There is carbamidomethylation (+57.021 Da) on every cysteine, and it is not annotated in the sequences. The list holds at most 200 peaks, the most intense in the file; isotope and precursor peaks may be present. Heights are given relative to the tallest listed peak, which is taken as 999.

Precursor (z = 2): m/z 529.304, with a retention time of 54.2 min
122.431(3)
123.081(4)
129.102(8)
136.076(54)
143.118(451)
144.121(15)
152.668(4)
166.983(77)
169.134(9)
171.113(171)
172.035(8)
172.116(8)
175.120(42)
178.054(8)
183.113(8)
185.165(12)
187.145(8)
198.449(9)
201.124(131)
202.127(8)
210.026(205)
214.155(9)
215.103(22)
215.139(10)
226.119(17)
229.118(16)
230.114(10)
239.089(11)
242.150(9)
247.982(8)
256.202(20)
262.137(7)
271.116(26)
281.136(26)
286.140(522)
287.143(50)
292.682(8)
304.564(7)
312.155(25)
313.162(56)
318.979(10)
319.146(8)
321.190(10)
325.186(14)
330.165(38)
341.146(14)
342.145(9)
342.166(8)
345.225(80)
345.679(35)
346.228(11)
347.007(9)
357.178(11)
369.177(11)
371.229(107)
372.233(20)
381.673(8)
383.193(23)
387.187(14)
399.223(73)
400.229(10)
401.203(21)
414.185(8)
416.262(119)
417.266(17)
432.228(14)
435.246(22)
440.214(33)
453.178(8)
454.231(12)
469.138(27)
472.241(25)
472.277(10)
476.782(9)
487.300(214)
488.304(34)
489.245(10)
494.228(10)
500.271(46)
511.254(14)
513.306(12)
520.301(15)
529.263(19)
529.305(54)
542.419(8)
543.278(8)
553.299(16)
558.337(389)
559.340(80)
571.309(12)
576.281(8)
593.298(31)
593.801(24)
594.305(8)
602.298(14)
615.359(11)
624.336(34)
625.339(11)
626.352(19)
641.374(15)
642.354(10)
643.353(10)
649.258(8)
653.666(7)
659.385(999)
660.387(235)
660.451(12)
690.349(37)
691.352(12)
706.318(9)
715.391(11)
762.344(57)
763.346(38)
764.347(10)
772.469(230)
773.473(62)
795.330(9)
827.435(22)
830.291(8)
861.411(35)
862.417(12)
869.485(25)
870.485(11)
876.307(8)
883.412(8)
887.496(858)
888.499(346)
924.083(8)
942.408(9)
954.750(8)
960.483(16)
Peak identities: 175.120: y1+; 345.225: y3+; 416.262: y4+; 487.300: y5+; 558.337: y6+; 659.385: y7+; 772.469: y8+; 887.496: y9+; 171.113: b2+; 286.140: b3+; 399.223: b4+; 500.271: b5+; 571.309: b6+; 641.374: y7-H2O+; 321.190: y7-H2O++; 869.485: y9-H2O+; 435.246: y9-H2O++; 553.299: b6-H2O+; 624.336: b7-H2O+; 143.118: a2+; 371.229: a4+; 472.277: a5+; 520.301: p-H2O++; 529.305: p++; 187.145: int(IT-CO); 201.124: int(DI-CO); 215.103: int(VD); 215.139: int(IT); 229.118: int(DI); 242.150: int(AGL); 312.155: int(DIT-H2O); 330.165: int(DIT); 401.203: int(DITA); 144.121: a2+ iso1; 172.116: b2+ iso1; 202.127: int(DI-CO) iso1; 287.143: b3+ iso1; 346.228: y3+ iso1; 372.233: a4+ iso1; 400.229: b4+ iso1; 417.266: y4+ iso1; 488.304: y5+ iso1; 559.340: y6+ iso1; 625.339: b7-H2O+ iso1; 660.387: y7+ iso1; 773.473: y8+ iso1; 870.485: y9-H2O+ iso1; 888.499: y9+ iso1
Interpretation: AVDITAAAGLR, 0.99
Elemental formula: C45H80N14O15; Bonds covered: 8 of 10; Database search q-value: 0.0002; Protein's organism: Dehalococcoides mccartyi; Neutral mass: 1056.593 Da; Residues whose order the peaks leave open: A1-V2, G9-L10

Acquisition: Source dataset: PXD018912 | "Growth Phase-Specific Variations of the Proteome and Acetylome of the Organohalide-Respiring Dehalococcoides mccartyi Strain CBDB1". Sample from Dehalococcoides mccartyi CBDB1. Sample conditions: strain: CBDB1; material: cells; medium: carbonate-buffered synthetic medium with acetate, hydrogen and 1,2,3-trichlorobenzene. Protease for the digest: trypsin.